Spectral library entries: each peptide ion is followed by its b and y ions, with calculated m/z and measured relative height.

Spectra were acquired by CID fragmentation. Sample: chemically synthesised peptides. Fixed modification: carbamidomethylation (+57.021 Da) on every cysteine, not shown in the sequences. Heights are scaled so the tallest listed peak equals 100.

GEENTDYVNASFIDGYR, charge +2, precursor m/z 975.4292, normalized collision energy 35
338.1823;2 y2+ | 395.2037;23 y3+ | 430.1569;2 b4+ | 510.2307;32 y4+ | 531.2045;5 b5+
623.3148;27 y5+ | 646.2314;7 b6+ | 710.3306;1 y12++ | 760.8544;1 y13++ | 770.3832;35 y6+
809.2948;19 b7+ | 817.8759;5 y14++ | 857.4152;60 y7+ | 882.3972;7 y15++ | 908.3632;34 b8+
928.4523;30 y8+ | 1022.4061;6 b9+ | 1042.4952;100 y9+ | 1093.4432;18 b10+ | 1141.5636;49 y10+
1180.4753;9 b11+ | 1304.6270;28 y11+ | 1327.5437;7 b12+ | 1419.6539;16 y12+ | 1440.6278;12 b13+
1520.7015;6 y13+ | 1555.6547;10 b14+ | 1634.7445;2 y14+ | 1775.7395;4 b16+

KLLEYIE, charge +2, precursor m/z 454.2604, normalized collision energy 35
148.0604;27 y1+ | 242.1863;2 b2+ | 261.1445;13 y2+ | 355.2704;11 b3+ | 380.7338;7 b6++
424.2078;15 y3+ | 484.3130;18 b4+ | 553.2504;12 y4+ | 647.3763;24 b5+ | 666.3345;3 y5+
760.4603;100 b6+

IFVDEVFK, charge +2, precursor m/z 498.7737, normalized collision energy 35
261.1598;36 b2+ | 294.1812;2 y2+ | 360.2282;3 b3+ | 442.2316;3 y7++ | 475.2551;2 b4+
522.2922;2 y4+ | 637.3192;15 y5+ | 736.3876;100 y6+ | 850.4345;1 b7+ | 883.4560;11 y7+

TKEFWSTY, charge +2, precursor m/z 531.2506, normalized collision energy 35
182.0812;30 y1+ | 230.1499;20 b2+ | 283.1288;17 y2+ | 359.1925;9 b3+ | 370.1609;48 y3+
440.7136;15 b7++ | 506.2609;51 b4+ | 556.2402;40 y4+ | 692.3402;100 b5+ | 703.3086;8 y5+
779.3723;17 b6+ | 832.3512;36 y6+ | 880.4199;53 b7+

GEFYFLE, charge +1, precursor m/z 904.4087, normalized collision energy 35
334.1397;4 b3+ | 408.2129;3 y3+ | 497.2031;5 b4+ | 571.2762;8 y4+ | 644.2715;33 b5+
718.3447;6 y5+ | 757.3555;100 b6+ | 847.3873;2 y6+

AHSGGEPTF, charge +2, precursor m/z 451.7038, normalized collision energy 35
166.0863;53 y1+ | 209.1033;4 b2+ | 267.1339;6 y2+ | 296.1353;1 b3+ | 318.6404;3 b7++
364.1867;61 y3+ | 369.1643;87 b8++ | 410.1783;2 b5+ | 416.1852;1 y8++ | 539.2208;66 b6+
607.2722;5 y6+ | 636.2736;6 b7+ | 694.3043;2 y7+ | 737.3213;100 b8+

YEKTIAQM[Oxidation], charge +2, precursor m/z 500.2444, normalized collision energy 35
166.0532;19 y1+ | 293.1132;44 b2+ | 294.1118;20 y2+ | 365.1489;40 y3+ | 417.7214;3 b7++
421.2082;10 b3+ | 478.2330;10 y4+ | 522.2559;7 b4+ | 579.2807;22 y5+ | 635.3399;36 b5+
706.3770;29 b6+ | 707.3756;100 y6+ | 834.4356;41 b7+ | 836.4182;7 y7+

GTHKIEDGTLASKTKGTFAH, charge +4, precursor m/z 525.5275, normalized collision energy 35
156.0768;25 y1+ | 159.0764;2 b2+ | 227.1139;8 y2+ | 254.4695;4 y7+++ | 266.6294;4 y5++
269.1608;6 b5++ | 296.1353;6 b3+ | 326.1785;2 y9+++ | 330.6768;4 y6++ | 333.6821;8 b6++
349.8576;6 y10+++ | 351.5172;2 b10+++ | 374.1823;6 y3+ | 375.1963;4 b11+++ | 381.2007;21 y7++
387.5523;31 y11+++ | 391.1956;23 b7++ | 419.7063;6 b8++ | 421.2348;12 y12+++ | 424.2303;8 b4+
440.2420;15 y13+++ | 445.2481;17 y8++ | 446.9052;4 b13+++ | 470.2302;29 b9++ | 475.2299;12 y4+
478.5843;13 y14+++ | 480.5878;15 b14+++ | 488.7642;42 y9++ | 532.2514;21 y5+ | 537.3143;10 b5+
542.2933;4 b16+++ | 559.2932;15 y16+++ | 562.2908;10 b11++ | 575.9758;4 b17+++ | 580.8248;100 y11++
601.9915;37 y17+++ | 605.8068;8 b12++ | 624.9987;8 b18+++ | 631.3486;23 y12++ | 647.6778;31 y18+++
648.6777;100 b19+++ | 660.3464;65 y6+ | 666.3569;15 b6+ | 669.8542;6 b13++ | 681.3604;8 y19+++
717.3728;29 y14++ | 720.3781;6 b14++ | 761.3940;19 y7+ | 781.3839;19 b7+ | 784.4255;6 b15++
838.4053;12 b8+ | 902.4836;2 y17++ | 939.4531;10 b9+

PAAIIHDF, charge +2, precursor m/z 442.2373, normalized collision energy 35
166.0863;73 y1+ | 169.0972;29 b2+ | 240.1343;21 b3+ | 266.1317;3 y4++ | 281.1132;19 y2+
302.1843;22 b6++ | 322.6738;4 y5++ | 353.2183;33 b4+ | 359.6978;100 b7++ | 393.7109;10 y7++
418.1721;25 y3+ | 466.3024;8 b5+ | 531.2562;31 y4+ | 603.3613;24 b6+ | 644.3402;19 y5+
715.3774;70 y6+ | 718.3882;58 b7+ | 786.4145;26 y7+

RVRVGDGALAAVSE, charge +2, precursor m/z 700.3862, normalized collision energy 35
235.0925;7 y2+ | 256.1768;3 b2+ | 334.1609;5 y3+ | 370.7117;12 b7++ | 405.1980;3 y4+
406.2303;6 b8++ | 412.2779;7 b3+ | 462.7723;18 b9++ | 476.2351;5 y5+ | 498.2909;30 b10++
511.3463;8 b4+ | 533.8094;100 b11++ | 568.3678;8 b5+ | 572.8015;1 y12++ | 583.3436;45 b12++
589.3192;4 y6+ | 622.3357;3 y13++ | 626.8597;30 b13++ | 660.3563;3 y7+ | 683.3947;95 b6+
717.3777;11 y8+ | 740.4162;3 b7+ | 811.4533;4 b8+ | 832.4047;1 y9+ | 924.5374;2 b9+
988.4946;2 y11+ | 995.5745;2 b10+ | 1066.6116;4 b11+ | 1144.5957;2 y12+ | 1243.6641;4 y13+